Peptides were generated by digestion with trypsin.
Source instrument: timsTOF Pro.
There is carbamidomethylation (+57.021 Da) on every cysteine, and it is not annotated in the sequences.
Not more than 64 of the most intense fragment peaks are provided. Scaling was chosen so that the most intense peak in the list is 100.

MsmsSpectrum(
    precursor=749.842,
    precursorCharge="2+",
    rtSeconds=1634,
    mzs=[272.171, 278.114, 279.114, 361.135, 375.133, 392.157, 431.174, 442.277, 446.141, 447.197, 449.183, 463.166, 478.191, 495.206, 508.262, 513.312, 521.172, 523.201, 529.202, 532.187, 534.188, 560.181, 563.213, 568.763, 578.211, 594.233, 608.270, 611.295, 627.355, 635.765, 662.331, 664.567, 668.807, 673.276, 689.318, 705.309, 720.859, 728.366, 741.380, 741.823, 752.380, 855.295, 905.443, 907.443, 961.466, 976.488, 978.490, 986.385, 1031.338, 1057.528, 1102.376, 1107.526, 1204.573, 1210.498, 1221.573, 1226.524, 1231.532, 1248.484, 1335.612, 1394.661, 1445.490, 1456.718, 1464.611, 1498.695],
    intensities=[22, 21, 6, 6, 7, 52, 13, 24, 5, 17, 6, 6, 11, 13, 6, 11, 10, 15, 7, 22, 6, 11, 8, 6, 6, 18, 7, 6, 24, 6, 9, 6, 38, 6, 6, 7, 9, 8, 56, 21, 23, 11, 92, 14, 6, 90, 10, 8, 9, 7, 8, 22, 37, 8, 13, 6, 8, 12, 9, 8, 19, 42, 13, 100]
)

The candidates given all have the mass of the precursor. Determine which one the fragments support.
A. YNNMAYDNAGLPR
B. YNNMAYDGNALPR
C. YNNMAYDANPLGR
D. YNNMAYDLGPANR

The answer is YNNMAYDNAGLPR, option A. The matched b and y ions number 15 for A, 12 for B, 12 for C and 12 for D.

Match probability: 99%
Ion assignments: y2 at 272.171, b2 at 278.114, b3-NH3 at 375.133, b3 at 392.157, int. NNMA at 431.174, y4 at 442.277, a4 at 495.206, y5 at 513.312, b4 at 523.201, b5 at 594.233, y11++ at 611.295, y6 at 627.355, b7-NH3 at 855.295, y8 at 905.443, y9 at 976.488, b8 at 986.385, y10 at 1107.526, b11-NH3 at 1210.498, y11 at 1221.573, y12 at 1335.612